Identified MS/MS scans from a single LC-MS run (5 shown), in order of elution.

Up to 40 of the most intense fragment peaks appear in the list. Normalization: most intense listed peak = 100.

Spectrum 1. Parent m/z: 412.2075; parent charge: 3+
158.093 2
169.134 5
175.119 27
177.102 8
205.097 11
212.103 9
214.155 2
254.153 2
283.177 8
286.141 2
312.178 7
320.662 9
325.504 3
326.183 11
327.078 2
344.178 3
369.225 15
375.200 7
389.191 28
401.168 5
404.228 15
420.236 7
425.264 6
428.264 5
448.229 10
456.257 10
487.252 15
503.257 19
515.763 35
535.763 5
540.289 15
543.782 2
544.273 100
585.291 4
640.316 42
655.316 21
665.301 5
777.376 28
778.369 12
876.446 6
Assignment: FGGPVHHQAQ[+0.9840]R
Confidence in the match: 95%
Chemical formula: C54H79N19O15 | Intensity explained: 67%
Matched peaks:
158.093 2 y1-17
169.134 5 none
175.119 27 y1
177.102 8 a2
205.097 11 b2
212.103 9 internal GGP
214.155 2 none
254.153 2 none
283.177 8 none
286.141 2 none
312.178 7 none
320.662 9 y5^2
325.504 3 none
326.183 11 none
327.078 2 none
344.178 3 y9^3
369.225 15 none
375.200 7 y3
389.191 28 y6^2
401.168 5 none
404.228 15 none
420.236 7 none
425.264 6 none
428.264 5 none
448.229 10 none
456.257 10 none
487.252 15 y8^2
503.257 19 y4
515.763 35 y9^2
535.763 5 y10-17^2
540.289 15 none
543.782 2 none
544.273 100 y10^2
585.291 4 none
640.316 42 y5
655.316 21 none
665.301 5 none
777.376 28 y6
778.369 12 none
876.446 6 y7

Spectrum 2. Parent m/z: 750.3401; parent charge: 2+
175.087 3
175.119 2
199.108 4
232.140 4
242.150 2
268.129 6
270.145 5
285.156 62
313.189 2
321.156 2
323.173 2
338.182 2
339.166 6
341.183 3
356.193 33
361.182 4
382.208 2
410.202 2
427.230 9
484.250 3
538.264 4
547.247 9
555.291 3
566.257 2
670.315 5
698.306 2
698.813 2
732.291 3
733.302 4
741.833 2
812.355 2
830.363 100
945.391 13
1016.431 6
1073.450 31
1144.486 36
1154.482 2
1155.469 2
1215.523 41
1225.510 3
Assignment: [+42.0106]-NKAAGADPGEGEEGR
Confidence in the match: 99%
Chemical formula: C59H94N20O26 | Intensity explained: 90%
Matched peaks:
175.087 3 none
175.119 2 y1
199.108 4 none
232.140 4 y2
242.150 2 none
268.129 6 b2-17
270.145 5 none
285.156 62 b2
313.189 2 none
321.156 2 none
323.173 2 none
338.182 2 b3-18
339.166 6 b3-17
341.183 3 none
356.193 33 b3
361.182 4 y3
382.208 2 none
410.202 2 b4-17
427.230 9 b4
484.250 3 b5
538.264 4 b6-17
547.247 9 y5
555.291 3 b6
566.257 2 none
670.315 5 b7
698.306 2 none
698.813 2 none
732.291 3 none
733.302 4 none
741.833 2 p-17^2
812.355 2 y8-18
830.363 100 y8
945.391 13 y9
1016.431 6 y10
1073.450 31 y11
1144.486 36 y12
1154.482 2 none
1155.469 2 none
1215.523 41 y13
1225.510 3 none

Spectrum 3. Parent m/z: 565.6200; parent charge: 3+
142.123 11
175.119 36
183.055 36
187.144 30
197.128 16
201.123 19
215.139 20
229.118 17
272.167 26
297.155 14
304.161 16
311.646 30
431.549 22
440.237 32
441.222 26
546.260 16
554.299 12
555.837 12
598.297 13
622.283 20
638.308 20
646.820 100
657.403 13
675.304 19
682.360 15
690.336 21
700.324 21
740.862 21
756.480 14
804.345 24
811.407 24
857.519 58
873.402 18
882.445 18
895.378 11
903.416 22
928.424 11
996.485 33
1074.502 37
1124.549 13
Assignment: LTTSPAQNAQ[+0.9840]QLHER
Confidence in the match: 95%
Chemical formula: C70H115N23O26 | Intensity explained: 48%
Matched peaks:
142.123 11 none
175.119 36 y1
183.055 36 none
187.144 30 a2
197.128 16 b2-18
201.123 19 none
215.139 20 b2
229.118 17 none
272.167 26 none
297.155 14 internal PAQ
304.161 16 y2
311.646 30 none
431.549 22 none
440.237 32 none
441.222 26 y3
546.260 16 none
554.299 12 y4
555.837 12 none
598.297 13 y10^2
622.283 20 none
638.308 20 y11-17^2
646.820 100 y11^2
657.403 13 none
675.304 19 none
682.360 15 y5
690.336 21 y12^2
700.324 21 none
740.862 21 y13^2
756.480 14 none
804.345 24 none
811.407 24 y6
857.519 58 none
873.402 18 none
882.445 18 y7
895.378 11 none
903.416 22 none
928.424 11 none
996.485 33 y8
1074.502 37 none
1124.549 13 y9

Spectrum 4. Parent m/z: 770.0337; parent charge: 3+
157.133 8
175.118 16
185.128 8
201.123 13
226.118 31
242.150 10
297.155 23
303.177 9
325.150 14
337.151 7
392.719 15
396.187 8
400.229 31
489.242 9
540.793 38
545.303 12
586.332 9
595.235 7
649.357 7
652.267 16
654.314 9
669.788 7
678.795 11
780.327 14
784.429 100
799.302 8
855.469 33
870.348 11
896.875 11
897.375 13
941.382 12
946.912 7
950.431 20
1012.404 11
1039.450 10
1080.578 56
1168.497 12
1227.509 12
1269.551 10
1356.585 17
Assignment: EEEGPAGEAAASQPQAPTSVPGAR with an M+1 precursor
Confidence in the match: 90%
Chemical formula: C95H151N29O38 | Intensity explained: 61%
Matched peaks:
157.133 8 none
175.118 16 y1
185.128 8 none
201.123 13 none
226.118 31 internal QP
242.150 10 none
297.155 23 internal PQA
303.177 9 y3
325.150 14 none
337.151 7 none
392.719 15 y8^2
396.187 8 none
400.229 31 y4
489.242 9 none
540.793 38 y11^2
545.303 12 none
586.332 9 y6
595.235 7 b6-18
649.357 7 none
652.267 16 none
654.314 9 none
669.788 7 none
678.795 11 none
780.327 14 none
784.429 100 y8
799.302 8 b8
855.469 33 y9
870.348 11 b9
896.875 11 none
897.375 13 none
941.382 12 b10
946.912 7 none
950.431 20 none
1012.404 11 none
1039.450 10 none
1080.578 56 y11
1168.497 12 none
1227.509 12 b13
1269.551 10 none
1356.585 17 none

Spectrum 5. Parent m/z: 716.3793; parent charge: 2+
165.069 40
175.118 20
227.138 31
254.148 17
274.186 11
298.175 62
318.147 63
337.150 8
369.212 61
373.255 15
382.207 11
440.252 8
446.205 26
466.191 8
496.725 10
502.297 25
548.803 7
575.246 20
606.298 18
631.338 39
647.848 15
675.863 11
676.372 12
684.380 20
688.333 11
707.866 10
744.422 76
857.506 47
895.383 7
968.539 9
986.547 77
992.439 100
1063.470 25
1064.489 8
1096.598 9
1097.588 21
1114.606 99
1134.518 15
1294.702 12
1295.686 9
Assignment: [+42.0106]-M[+15.9949]KQEILEEVVR
Confidence in the match: 98%
Chemical formula: C61H106N16O21S | Intensity explained: 58%
Matched peaks:
165.069 40 none
175.118 20 y1
227.138 31 none
254.148 17 b2-64
274.186 11 y2
298.175 62 none
318.147 63 b2
337.150 8 none
369.212 61 none
373.255 15 y3
382.207 11 b3-64
440.252 8 none
446.205 26 b3
466.191 8 none
496.725 10 none
502.297 25 y4
548.803 7 y9-18^2
575.246 20 b4
606.298 18 none
631.338 39 y5
647.848 15 none
675.863 11 none
676.372 12 none
684.380 20 p-64^2
688.333 11 b5
707.866 10 p-17^2
744.422 76 y6
857.506 47 y7
895.383 7 none
968.539 9 y8-18
986.547 77 y8
992.439 100 none
1063.470 25 none
1064.489 8 none
1096.598 9 y9-18
1097.588 21 y9-17
1114.606 99 y9
1134.518 15 none
1294.702 12 none
1295.686 9 none

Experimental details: The sample derives from Homo sapiens. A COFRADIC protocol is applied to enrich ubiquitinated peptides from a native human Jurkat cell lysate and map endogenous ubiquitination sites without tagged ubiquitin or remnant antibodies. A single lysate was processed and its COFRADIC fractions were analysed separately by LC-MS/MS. Experimental condition: run type: fraction series; strain: Jurkat; material: cell lysate; extract: ubiquitinated peptides (COFRADIC enrichment); method: Q Exactive. Proteolysis: trypsin. The fragments were produced by HCD.